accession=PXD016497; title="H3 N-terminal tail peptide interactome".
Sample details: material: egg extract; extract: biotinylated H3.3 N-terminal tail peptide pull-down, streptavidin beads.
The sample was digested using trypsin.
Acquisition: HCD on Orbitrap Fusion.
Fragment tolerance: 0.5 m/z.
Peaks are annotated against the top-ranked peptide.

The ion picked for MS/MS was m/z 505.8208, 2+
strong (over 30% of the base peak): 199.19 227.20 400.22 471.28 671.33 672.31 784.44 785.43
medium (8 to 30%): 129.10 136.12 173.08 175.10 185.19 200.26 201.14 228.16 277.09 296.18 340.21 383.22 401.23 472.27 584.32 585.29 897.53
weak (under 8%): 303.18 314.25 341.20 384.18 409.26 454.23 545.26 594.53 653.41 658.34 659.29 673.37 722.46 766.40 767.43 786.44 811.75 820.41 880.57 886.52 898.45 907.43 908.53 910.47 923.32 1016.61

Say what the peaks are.
y1 +R = 175.10, y2 +Q = 303.18, y3 +P = 400.22, y4 +A = 471.28, y5 +L = 584.32, y6 +S = 671.33, y7 +L = 784.44, y8 +L = 897.53, b2 +LL = 227.20, b3 +L = 340.21, y3-17 = 383.22, y4-17 = 454.23, y6-18 = 653.41, y7-18 = 766.40, y7-17 = 767.43, b4-18 = 409.26, a2 = 199.19, y3-17 iso1 = 384.18, y3 iso1 = 401.23, y4 iso1 = 472.27, y5 iso1 = 585.29, y6 iso1 = 672.31, y7 iso1 = 785.43

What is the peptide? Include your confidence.
LLLSLAPQR
Posterior probability: 99%
Other candidates: n/a